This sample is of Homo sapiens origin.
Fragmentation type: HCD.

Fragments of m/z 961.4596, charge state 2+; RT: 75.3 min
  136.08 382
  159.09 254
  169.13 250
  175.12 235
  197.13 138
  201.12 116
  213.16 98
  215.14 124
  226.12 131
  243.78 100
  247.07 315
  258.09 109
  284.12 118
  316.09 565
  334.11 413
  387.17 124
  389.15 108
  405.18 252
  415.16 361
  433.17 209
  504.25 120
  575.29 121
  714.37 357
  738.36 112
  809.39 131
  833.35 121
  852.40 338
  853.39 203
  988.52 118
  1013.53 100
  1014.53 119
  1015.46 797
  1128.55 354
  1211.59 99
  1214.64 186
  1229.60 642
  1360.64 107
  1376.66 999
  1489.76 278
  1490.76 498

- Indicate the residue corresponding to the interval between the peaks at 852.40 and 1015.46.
  The interval measures 163.06 and matches tyrosine (Y), residue mass 163.06.

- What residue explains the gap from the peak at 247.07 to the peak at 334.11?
  The residue mass of serine (S) is 87.03, which matches the gap of 87.04.

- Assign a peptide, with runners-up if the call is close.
  MDSVIFTLYNYASNQR (99%)

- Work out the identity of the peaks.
  175.12 -> y1 +R | 504.25 -> y4 +SNQ | 575.29 -> y5 +A | 738.36 -> y6 +Y | 852.40 -> y7 +N | 1015.46 -> y8 +Y | 1128.55 -> y9 +L | 1229.60 -> y10 +T | 1376.66 -> y11 +F | 1489.76 -> y12 +I | 247.07 -> b2 +MD | 334.11 -> b3 +S | 433.17 -> b4 +V | 1211.59 -> y10-H2O | 316.09 -> b3-H2O | 415.16 -> b4-H2O | 197.13 -> int. TL-H2O | 213.16 -> int. VI | 215.14 -> int. TL | 136.08 -> immonium Y | 1490.76 -> y12 M+1

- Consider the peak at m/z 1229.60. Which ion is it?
  The m/z 1229.60 peak is y10, meaning the last 10 residues (TLYNYASNQR), charge 1+.

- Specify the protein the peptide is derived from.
  Ras GTPase-activating-like protein IQGAP1 (IQGAP1, P46940), residues 1002 to 1017.